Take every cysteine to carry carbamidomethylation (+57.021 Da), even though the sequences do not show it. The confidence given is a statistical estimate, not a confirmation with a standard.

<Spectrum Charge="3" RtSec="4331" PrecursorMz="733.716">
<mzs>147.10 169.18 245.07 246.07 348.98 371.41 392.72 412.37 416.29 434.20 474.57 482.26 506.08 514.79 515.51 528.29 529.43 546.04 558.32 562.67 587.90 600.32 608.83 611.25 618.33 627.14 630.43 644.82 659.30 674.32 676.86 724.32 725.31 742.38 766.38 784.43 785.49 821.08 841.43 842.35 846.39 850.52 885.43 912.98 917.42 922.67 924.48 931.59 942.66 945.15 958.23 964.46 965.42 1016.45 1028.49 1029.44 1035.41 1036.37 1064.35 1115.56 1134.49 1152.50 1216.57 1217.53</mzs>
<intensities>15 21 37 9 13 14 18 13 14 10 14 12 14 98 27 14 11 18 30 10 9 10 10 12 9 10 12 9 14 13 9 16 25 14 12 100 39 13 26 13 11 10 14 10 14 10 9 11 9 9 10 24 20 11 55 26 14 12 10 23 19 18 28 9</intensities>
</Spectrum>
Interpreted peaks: 147.10 [y1], 416.29 [y4], 630.43 [y6], 784.43 [y8], 1028.49 [y10], 514.79 [y10++], 1115.56 [y11], 558.32 [y11++], 1216.57 [y12], 608.83 [y12++], 1029.44 [y10 isotope], 1217.53 [y12 isotope]
Rank 1: AAPVSAGDNTVTSPM[Oxidation]PGTILGVK, probability 99%
Elemental formula: C94H159N25O33S
Calculated mass: 2198.1253 Da
Explained intensity: 36%
Bond coverage: 7 of 22
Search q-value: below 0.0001
Measured neutral mass: 2198.126 Da
Residues whose order the peaks leave open: A1-V11, P14-M15, P16-G17, T18-I19, L20-V22

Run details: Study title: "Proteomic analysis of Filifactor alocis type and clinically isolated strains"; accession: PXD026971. The sample under study is from Filifactor alocis. Recorded for this sample: material: cells; medium: fastidious anaerobe agar; time: 3 days; extract: tryptic digest (PreOmics iST). The sample was digested using trypsin. The mass spectrometer used was Orbitrap Fusion, with HCD as the fragmentation method. Fragment masses are of low resolution, good to about 0.5 m/z.